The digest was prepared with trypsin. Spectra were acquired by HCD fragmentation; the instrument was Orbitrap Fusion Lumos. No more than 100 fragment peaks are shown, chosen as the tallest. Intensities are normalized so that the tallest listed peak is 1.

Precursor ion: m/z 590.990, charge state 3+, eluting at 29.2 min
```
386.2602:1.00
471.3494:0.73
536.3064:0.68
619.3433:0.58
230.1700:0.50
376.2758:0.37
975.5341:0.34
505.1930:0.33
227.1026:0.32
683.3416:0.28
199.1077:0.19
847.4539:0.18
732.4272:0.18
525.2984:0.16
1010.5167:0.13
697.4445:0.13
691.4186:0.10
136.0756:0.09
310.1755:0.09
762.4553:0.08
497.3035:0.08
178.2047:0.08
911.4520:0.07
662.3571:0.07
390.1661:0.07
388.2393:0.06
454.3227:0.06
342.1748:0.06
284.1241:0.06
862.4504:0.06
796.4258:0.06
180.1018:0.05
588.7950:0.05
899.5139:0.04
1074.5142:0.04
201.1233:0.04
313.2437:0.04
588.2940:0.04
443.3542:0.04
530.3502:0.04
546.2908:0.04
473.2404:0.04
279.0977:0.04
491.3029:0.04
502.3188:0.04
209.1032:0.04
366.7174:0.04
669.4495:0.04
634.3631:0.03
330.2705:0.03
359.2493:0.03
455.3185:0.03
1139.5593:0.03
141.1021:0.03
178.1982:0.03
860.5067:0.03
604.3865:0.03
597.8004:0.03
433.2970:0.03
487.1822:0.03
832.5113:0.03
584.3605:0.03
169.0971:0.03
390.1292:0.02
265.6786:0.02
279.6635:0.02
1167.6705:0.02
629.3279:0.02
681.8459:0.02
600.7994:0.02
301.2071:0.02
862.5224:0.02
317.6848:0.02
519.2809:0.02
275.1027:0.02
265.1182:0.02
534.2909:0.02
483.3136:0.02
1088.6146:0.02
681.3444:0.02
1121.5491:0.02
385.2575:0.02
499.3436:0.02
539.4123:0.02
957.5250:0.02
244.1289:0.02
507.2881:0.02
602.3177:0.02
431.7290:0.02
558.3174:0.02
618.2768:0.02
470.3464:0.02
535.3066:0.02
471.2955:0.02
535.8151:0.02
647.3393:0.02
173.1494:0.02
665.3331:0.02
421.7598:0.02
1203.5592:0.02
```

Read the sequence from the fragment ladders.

With m/z 590.990 and charge 3+, the precursor has a neutral mass of 1769.948 Da.

The y series goes from the C-terminus, and its starting value is water plus a proton (19.018):
y1 376.2758: +357.2580 = K(+229.16)
y2 536.3064: +160.0306 = C(+57.02)
y3 683.3416: +147.0352 = M(+15.99)
y4 796.4258: +113.0842 = L/I
y5 911.4520: +115.0262 = D
y6 1074.5142: +163.0622 = Y
y7 1203.5592: +129.0450 = E
Interval from the last y ion to the full peptide (MH+): 567.40 = an unassigned stretch

The b series goes from the N-terminus, and its starting value is a proton (1.007):
b2 471.3494: +470.3421 = possibly K(+229.16) + L/I
b4 697.4445: +226.0951 = possibly E + P
b5 860.5067: +163.0622 = Y
b6 975.5341: +115.0274 = D
b7 1088.6146: +113.0805 = L/I
Remainder from the last b ion to MH+ minus water: 664.33 = an unassigned stretch

The complement of y 1203.5592 lies 97.05 from b 471.3494: P

So far the sequence reads <470.3421>PEYDLM[Oxidation]C[Carbamidomethyl]K[TMT6plex], with masses in place of the unread parts. L stands for leucine or isoleucine, which have the same mass.

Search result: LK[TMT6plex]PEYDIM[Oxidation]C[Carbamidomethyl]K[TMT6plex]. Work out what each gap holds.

470.3421 = LK[TMT6plex] (calculated 470.342)
Its calculated mass is 1769.946 Da, and the precursor gives 1769.948.

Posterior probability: 99%
Annotated peaks:
b2	471.3494
y2	536.3064
y3-CH4SO	619.3433
intact tag	230.1700
y1	376.2758
b6	975.5341
internal PEYD	505.1930
y3	683.3416
y5-CH4SO	847.4539
y4-CH4SO	732.4272
y6-CH4SO	1010.5167
b4	697.4445
imm Y	136.0756
y3-CH4SO++	310.1755
y5	911.4520
internal PEY	390.1661
b2-NH3	454.3227
y3++	342.1748
y4	796.4258
y6	1074.5142
a2	443.3542
a4	669.4495
y1-NH3	359.2493
y7-CH4SO	1139.5593
b5	860.5067
a5	832.5113
internal K[TMT6plex]PE	584.3605
y2-NH3	519.2809
b7	1088.6146
b6-H2O	957.5250
internal PEYDI	618.2768
y3-H2O	665.3331
y7	1203.5592